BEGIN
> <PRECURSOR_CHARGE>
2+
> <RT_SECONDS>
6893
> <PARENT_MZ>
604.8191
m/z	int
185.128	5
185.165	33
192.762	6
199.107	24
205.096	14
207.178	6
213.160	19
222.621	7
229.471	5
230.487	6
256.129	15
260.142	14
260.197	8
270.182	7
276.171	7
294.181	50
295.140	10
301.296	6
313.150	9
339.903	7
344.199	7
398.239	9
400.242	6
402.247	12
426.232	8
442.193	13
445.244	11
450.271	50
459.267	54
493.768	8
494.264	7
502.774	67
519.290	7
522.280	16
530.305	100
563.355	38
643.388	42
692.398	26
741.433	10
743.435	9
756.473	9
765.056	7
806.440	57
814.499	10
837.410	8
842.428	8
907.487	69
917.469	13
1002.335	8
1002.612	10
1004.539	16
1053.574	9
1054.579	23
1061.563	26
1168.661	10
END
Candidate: FGPTNEIGVFK
Match confidence: firm, 99%
Next best: none close
Mods: none | Molecular formula: C57H85N13O16 | Theoretical neutral mass: 1207.6237 Da | Precursor mass error: -0.1 ppm | Intensity explained: 52% | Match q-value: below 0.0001 | From protein: DNA repair protein RadA (radA, Q8KD59) | Location: 254-264 | Observed mass: 1207.624 Da
Peak identities: y2 294.181, y4 450.271, y5 563.355, y6 692.398, y7 806.440, y8 907.487, y9 1004.539, y9++ 502.774, y10 1061.563, b2 205.096, y2-H2O 276.171, y8-H2O++ 445.244, y9-H2O++ 493.768, y9-NH3++ 494.264, y10-H2O++ 522.280, internal PT 199.107, internal GPT 256.129, internal IGV 270.182, internal PTN-H2O 295.140, internal PTN 313.150, internal PTNE 442.193
Likely also present: VLMKPATPGTGLIAGGAVR (3+), giving b2 213.160, b3 344.199, y4 402.247, y5 459.267, y6 530.305, y7 643.388, b7 741.433, y8 756.473, b11 1053.574

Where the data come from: Organism(s): Chlorobaculum tepidum TLS. Recorded for this sample: material: whole cell lysate; time: 40 hours post incubation. Cleaved with trypsin. Fragmentation used: HCD.